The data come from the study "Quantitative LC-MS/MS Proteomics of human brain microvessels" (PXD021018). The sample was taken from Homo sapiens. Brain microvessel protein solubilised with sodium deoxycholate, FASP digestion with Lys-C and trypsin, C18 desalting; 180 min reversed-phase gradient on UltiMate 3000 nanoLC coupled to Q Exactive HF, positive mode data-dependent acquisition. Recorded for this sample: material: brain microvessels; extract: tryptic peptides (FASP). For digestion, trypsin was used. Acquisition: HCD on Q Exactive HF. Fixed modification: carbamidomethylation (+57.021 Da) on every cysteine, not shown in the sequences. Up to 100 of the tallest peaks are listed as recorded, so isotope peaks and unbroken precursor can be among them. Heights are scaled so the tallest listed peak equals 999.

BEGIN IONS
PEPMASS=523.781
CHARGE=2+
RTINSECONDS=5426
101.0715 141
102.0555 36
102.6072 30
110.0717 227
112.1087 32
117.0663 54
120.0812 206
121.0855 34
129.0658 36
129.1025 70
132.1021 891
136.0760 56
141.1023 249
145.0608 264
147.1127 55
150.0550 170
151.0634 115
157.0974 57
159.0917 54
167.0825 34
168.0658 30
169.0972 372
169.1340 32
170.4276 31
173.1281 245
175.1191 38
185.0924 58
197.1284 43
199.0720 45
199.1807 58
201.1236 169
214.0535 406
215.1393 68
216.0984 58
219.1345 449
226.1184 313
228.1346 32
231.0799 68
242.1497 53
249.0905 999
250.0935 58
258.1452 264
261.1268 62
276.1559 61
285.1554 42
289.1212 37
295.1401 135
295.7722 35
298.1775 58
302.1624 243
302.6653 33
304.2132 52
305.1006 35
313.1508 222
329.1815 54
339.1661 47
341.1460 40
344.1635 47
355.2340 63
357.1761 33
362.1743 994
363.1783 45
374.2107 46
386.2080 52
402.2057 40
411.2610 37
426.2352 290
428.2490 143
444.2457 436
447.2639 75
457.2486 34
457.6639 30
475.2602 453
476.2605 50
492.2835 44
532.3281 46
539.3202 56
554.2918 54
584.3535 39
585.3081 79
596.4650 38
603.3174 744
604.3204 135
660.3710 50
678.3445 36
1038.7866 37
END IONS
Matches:
1) TM[+15.9949]LLQPAGSL: very high
PTMs: oxidation on M2
Chemical formula: C45H79N11O15S
Monoisotopic mass: 1045.5478 Da
Bonds covered: 7 of 9
Precursor neutral mass: 1045.547 Da
Peptide ends: one end was not made by the enzyme
Annotated peaks:
- b2, 249.09
- b3, 362.17
- y1, 132.10
- b5, 603.32
- b4, 475.26
- y2, 219.13
- y5, 444.25
- int PA, 169.10
- int QP, 226.12
- y5-H2O, 426.24
- y3-H2O, 258.15
- int GS, 145.06
- int PA-CO, 141.10
- int PAGS, 313.15
- y2-H2O, 201.12
- Q immonium, 101.07
- b5 isotope, 604.32
- b5-H2O, 585.31
- a4, 447.26
- b2-H2O, 231.08
- int LLQ, 355.23
- int M[+15.9949]L, 261.13
- y3, 276.16
- b2 isotope, 250.09
- b3-CH4SO, 298.18
- b2-CH4SO, 185.09
- int AGS, 216.10
- b5-CH4SO, 539.32
- y6-H2O, 554.29
- y4-H2O, 329.18
- int GS-CO, 117.07
- int LQ, 242.15
- b4 isotope, 476.26
- b3-H2O, 344.16
- int M[+15.9949]LL, 374.21
- b3 isotope, 363.18
- b4-CH4SO, 411.26
- int AG, 129.07
- b4-H2O, 457.25